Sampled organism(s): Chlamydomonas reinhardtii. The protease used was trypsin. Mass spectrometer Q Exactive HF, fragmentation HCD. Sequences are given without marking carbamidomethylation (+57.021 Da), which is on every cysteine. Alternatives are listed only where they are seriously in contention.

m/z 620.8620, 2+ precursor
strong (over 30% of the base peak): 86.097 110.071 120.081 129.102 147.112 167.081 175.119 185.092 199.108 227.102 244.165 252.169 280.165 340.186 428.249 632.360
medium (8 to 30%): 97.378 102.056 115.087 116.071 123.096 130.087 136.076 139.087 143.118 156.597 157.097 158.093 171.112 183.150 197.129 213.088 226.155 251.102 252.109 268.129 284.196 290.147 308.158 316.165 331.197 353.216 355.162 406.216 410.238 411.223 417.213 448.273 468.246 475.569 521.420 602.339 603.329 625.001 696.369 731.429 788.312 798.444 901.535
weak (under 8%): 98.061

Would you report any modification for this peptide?
No, none.

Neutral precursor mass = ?
1239.709 Da, where the mass equals 2 times (m/z − 1.00728).

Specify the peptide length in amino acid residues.
Residues: 12.

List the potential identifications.
PELAVVPSTSLK
How sure: 0.99

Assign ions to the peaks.
| m/z | ion |
|---|---|
| 86.097 | immonium L/I |
| 102.056 | immonium E |
| 129.102 | y1-H2O |
| 130.087 | y1-NH3 |
| 147.112 | y1 |
| 199.108 | a2 |
| 227.102 | b2 |
| 284.196 | internal LAV |
| 340.186 | b3 |
| 411.223 | b4 |
| 448.273 | y4 |
| 632.360 | y6 |
| 731.429 | y7 |
| 901.535 | y9 |